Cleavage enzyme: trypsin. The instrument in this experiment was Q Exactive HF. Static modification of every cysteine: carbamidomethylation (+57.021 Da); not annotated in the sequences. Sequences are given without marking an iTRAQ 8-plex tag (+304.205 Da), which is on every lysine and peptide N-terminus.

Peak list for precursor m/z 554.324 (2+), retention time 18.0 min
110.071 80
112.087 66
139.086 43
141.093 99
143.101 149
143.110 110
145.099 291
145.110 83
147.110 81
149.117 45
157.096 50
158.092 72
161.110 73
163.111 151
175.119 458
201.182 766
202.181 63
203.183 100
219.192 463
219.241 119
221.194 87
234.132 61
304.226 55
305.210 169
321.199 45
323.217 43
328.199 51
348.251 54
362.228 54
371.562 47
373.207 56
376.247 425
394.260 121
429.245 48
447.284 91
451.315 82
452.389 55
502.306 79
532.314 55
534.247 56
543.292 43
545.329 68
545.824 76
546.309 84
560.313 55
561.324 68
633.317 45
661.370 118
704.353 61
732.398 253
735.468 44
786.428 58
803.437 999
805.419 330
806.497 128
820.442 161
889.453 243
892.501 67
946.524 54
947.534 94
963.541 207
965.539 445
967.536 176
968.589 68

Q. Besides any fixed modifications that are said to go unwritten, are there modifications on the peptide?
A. No, none.

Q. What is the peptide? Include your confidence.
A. AATNTGIR, 0.98

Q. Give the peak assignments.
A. imm(R-NH3) 112.087; y1-NH3 158.092; y1 175.119; tag ion 305.210; y3-NH3 328.199; a1 348.251; b1 376.247; y4-NH3 429.245; b2 447.284; y5-NH3 543.292; y5 560.313; y6 661.370; y7 732.398; b6 820.442